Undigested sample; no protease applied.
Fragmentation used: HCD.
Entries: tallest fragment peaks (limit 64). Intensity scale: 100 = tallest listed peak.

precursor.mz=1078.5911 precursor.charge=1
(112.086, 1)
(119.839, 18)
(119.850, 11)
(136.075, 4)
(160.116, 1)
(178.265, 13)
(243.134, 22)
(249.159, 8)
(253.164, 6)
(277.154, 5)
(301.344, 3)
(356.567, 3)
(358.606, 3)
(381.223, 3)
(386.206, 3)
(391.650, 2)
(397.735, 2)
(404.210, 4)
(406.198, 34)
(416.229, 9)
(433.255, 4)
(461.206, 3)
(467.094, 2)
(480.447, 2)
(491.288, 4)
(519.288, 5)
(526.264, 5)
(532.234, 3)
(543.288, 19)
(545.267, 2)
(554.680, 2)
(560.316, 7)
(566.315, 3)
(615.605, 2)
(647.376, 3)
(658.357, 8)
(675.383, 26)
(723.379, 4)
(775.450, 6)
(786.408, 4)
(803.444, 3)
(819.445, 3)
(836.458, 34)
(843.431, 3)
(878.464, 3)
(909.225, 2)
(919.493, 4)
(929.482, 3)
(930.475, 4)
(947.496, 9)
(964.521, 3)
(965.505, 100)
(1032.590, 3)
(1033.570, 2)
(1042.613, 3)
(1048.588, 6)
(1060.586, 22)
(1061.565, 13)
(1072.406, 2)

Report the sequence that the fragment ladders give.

Charge 1+ and m/z 1078.5911 put the neutral mass of the precursor at 1077.584 Da.

y series, read from the C-terminus, starting from water plus a proton (19.018):
y? 404.210: +385.192 = a stretch that the mass alone does not identify
y? 560.316: +156.106 = R
y? 836.458: +276.142 = a gap that fits L/I + Y (order open)
y? 965.505: +129.047 = E
End of the y ladder to MH+: 113.09 = L/I

b series, read from the N-terminus, beginning at a proton (1.007):
b2 243.134: +242.127 = a gap that fits E + L/I, or K + N (order open)
b3 406.198: +163.064 = Y
b4 519.288: +113.090 = L/I
b5 675.383: +156.095 = R
b6 803.444: +128.061 = Q
b8 947.496: +144.052 = a gap that fits G + S (order open)
The last b ion falls 113.08 short of MH+ minus water, which corresponds to L/I

Together the steps give LEYLRQ[gap 144.052]L, with each open stretch written as its mass. Each L may be isoleucine.

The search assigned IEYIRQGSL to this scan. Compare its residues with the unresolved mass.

Gap 144.052 -> GS (144.053)
Total: 1077.582 Da calculated, 1077.584 Da from the precursor.

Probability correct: 99%
Peak identities:
m/z 965.505: y8
m/z 836.458: y7
m/z 406.198: b3
m/z 675.383: b5
m/z 243.134: b2
m/z 1060.586: precursor-H2O
m/z 543.288: y5-NH3
m/z 1061.565: precursor-NH3
m/z 947.496: b8
m/z 658.357: b5-NH3
m/z 249.159: internal YI-CO
m/z 560.316: y5
m/z 775.450: a6
m/z 519.288: b4
m/z 277.154: internal YI
m/z 404.210: y4
m/z 433.255: internal YIR
m/z 491.288: a4
m/z 136.075: imm Y
m/z 786.408: b6-NH3
m/z 930.475: b8-NH3
m/z 929.482: b8-H2O
m/z 803.444: b6
m/z 843.431: b7-NH3
m/z 819.445: y7-NH3
m/z 386.206: y4-H2O
m/z 112.086: imm R-NH3